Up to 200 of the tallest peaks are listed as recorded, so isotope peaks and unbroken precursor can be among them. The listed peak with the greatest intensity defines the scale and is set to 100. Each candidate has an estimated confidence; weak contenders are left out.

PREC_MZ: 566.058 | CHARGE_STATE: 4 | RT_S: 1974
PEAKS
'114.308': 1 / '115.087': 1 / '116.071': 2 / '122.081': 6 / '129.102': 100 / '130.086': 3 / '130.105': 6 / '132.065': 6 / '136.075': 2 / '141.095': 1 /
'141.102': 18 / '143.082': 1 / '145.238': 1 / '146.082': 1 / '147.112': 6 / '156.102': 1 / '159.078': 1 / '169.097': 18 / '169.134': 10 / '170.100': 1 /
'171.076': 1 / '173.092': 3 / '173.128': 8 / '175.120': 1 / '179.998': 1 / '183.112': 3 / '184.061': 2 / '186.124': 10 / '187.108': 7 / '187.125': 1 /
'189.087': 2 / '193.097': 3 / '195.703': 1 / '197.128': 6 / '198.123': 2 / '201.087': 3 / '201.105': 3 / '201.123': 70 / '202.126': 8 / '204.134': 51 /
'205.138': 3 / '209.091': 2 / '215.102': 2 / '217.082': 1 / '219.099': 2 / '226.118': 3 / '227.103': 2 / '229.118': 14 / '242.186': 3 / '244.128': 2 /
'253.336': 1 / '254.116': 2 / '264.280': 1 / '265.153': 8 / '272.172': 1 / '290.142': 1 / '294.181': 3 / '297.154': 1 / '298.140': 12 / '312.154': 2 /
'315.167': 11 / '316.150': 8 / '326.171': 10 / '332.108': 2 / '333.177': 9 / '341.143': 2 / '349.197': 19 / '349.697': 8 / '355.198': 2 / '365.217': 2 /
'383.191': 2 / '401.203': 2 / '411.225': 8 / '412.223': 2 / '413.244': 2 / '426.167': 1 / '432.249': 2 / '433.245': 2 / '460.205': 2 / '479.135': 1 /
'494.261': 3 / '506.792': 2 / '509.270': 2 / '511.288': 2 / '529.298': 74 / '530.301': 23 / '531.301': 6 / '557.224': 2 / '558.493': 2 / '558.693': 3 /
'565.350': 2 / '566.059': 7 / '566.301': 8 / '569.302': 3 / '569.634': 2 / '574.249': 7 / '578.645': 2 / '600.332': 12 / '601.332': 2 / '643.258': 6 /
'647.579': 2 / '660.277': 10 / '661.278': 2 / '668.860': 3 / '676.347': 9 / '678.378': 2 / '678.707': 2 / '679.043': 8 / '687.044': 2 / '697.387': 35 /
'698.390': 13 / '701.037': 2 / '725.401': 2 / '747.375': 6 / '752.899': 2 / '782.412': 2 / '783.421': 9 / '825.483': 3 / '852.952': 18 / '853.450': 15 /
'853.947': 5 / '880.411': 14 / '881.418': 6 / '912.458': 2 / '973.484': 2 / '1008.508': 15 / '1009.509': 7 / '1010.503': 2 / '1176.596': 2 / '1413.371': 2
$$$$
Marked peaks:
  147.11 y1
  204.13 y2
  333.18 y3
  432.25 y4
  529.30 y5
  265.15 y5++
  600.33 y6
  697.39 y7
  349.20 y7++
  825.48 y8
  413.24 y8++
  852.95 y16++
  678.38 y19+++
  229.12 b2
  316.15 b3
  783.42 b7
  129.10 y1-H2O
  130.09 y1-NH3
  186.12 y2-H2O
  187.11 y2-NH3
  315.17 y3-H2O
  511.29 y5-H2O
  298.14 b3-H2O
  411.23 b4-H2O
  201.12 a2
  566.06 prec++++
  141.10 int PA-CO
  169.10 int PA
  169.13 int PV-CO
  197.13 int PV
  209.09 int PE-H2O
  227.10 int PE
  242.19 int IK
  244.13 int DK
  326.17 int PVE
  355.20 int KPE
  365.22 int PAPV
  383.19 int PEGV
  494.26 int PAPVE
  509.27 int PDKPA
  130.11 y1-H2O iso1
  170.10 int PA iso1
  202.13 a2 iso1
  205.14 y2 iso1
  349.70 y7++ iso1
  530.30 y5 iso1
  531.30 y5 iso2
  601.33 y6 iso1
  678.71 y19+++ iso1
  698.39 y7 iso1
  853.45 y16++ iso1
  853.95 y16++ iso2
Rank 1: DISIKPEGVREPDKPAPVEGK, very strong, 99%
Mods: none | Chemical formula: C99H165N27O33 | Theoretical neutral mass: 2260.2063 Da | Share of listed intensity explained: 74% | Bond coverage: 12 of 20 | Organism: Homo sapiens | Order taken from the database: D1-I2, I4-K5, P6-E7, G8-D13

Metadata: Sample: Homo sapiens. The fragmentation method was HCD.